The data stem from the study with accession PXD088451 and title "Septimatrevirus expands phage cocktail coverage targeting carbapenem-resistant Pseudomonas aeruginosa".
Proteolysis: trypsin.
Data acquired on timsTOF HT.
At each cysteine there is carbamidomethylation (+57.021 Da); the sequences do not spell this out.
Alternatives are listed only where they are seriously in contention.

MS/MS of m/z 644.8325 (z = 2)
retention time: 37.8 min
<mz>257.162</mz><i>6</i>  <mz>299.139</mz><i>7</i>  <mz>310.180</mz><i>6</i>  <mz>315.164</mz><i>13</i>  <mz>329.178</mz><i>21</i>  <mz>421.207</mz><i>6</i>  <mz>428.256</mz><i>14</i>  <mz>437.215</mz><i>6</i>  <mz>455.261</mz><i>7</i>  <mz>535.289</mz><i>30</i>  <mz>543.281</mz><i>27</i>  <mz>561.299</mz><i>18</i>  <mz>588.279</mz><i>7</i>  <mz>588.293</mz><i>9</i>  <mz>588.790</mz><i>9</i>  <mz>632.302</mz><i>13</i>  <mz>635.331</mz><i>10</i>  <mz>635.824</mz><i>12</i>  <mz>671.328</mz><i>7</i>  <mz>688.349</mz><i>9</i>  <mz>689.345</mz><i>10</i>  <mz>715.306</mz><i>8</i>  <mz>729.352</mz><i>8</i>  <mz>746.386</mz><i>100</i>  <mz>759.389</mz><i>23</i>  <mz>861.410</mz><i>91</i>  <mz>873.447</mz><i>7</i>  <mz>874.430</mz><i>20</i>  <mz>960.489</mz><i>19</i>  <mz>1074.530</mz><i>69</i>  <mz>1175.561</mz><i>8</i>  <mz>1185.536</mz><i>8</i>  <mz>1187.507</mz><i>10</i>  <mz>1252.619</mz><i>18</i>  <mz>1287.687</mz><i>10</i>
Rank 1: ITNVDPNPQYK (confidence 0.99)
Modified residues: none
Monoisotopic mass: 1287.6459 Da
Intensity explained: 69%
Bonds covered: 7 of 10
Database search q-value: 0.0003
Precursor neutral mass: 1287.650 Da
Peak labels: 746.386 y6, 861.410 y7, 1074.530 y9, 535.289 y4, 543.281 b5, 329.178 b3, 960.489 y8, 428.256 b4, 632.302 y5-NH3, 635.824 precursor-H2O^2+, 588.790 y10^2+ iso1, 588.293 y10^2+, 729.352 y6-NH3, 1175.561 y10, 310.180 y2, 437.215 internal-PNPQ, 421.207 y3-NH3